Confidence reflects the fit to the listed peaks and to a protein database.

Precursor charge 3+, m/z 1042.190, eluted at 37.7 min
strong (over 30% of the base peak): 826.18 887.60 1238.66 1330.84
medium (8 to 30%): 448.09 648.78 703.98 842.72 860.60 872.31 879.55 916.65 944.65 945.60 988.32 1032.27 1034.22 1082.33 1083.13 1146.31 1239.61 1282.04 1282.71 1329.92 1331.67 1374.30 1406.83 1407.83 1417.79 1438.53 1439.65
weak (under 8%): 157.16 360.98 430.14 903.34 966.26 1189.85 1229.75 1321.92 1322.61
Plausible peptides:
#1 SGFSSPSPSQTSSLGTAFTQHHRPVITGPR	0.90
Modifications: none; Elemental formula: C135H210N42O44; Calculated monoisotopic mass: 3123.5486 Da; Matched intensity: 28%; Cleavages seen: 8 of 29; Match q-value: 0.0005; From protein: Nuclear factor 1 A-type (Nfia, Q02780); Species: Mus musculus; Precursor neutral mass: 3123.548 Da
Matched peaks:
430.14: y4
944.65: y17^2+
988.32: y18^2+
1082.33: y20^2+
1146.31: y21^2+
1189.85: y22^2+
826.18: y23^3+
1282.04: y24^2+
157.16: y1-H2O
360.98: b4-H2O
1282.71: b25-H2O^2+
1322.61: a14
448.09: b5-H2O or y8^2+
887.60: y25^3+ or y16^2+

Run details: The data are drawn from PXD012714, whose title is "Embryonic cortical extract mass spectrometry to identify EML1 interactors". Sample source (organism): Mus musculus. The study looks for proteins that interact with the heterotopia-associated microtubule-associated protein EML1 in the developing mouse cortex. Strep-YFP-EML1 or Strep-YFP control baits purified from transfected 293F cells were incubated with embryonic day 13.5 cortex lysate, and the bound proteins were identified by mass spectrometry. Recorded for this sample: strain: Swiss; material: embryonic cerebral cortex lysate; time: embryonic day 13.5; extract: Strep-Tactin pull-down, on-bead tryptic digest. The proteins underwent trypsin digestion. Instrument = Orbitrap Fusion; fragmentation = HCD. Low-resolution MS/MS; allow 0.5 m/z on fragment masses.